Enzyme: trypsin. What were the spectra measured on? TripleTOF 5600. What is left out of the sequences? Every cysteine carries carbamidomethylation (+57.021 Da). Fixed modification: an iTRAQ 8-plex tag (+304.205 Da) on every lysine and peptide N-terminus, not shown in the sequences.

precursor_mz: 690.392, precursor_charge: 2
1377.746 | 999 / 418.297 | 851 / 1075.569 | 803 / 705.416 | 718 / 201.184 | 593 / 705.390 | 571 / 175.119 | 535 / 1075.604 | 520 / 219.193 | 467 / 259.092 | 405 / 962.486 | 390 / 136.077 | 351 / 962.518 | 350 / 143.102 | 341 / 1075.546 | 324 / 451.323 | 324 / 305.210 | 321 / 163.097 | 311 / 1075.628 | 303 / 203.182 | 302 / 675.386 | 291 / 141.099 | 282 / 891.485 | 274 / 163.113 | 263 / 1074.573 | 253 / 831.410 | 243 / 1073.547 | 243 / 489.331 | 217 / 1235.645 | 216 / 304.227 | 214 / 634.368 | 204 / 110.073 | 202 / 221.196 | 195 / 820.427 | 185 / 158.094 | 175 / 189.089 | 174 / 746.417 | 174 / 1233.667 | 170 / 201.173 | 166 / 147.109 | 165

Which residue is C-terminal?
The residue is arginine (R).

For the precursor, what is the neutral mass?
Take the m/z, subtract 1.00728, multiply what remains by 2, and you get 1378.769 Da.

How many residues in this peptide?
The peptide is 10 residues long.

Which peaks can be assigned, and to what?
175.119 (y(1) +R), 634.368 (y(5)), 705.416 (y(6) +A), 820.427 (y(7) +N(+0.98)), 891.485 (y(8) +A), 962.518 (y(9) +A), 418.297 (b(1) +L), 489.331 (b(2) +A), 675.386 (b(4) +AN(+0.98)), 158.094 (y(1)-NH3)

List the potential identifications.
LAAN(+0.98)AFLAQR
Confidence: firm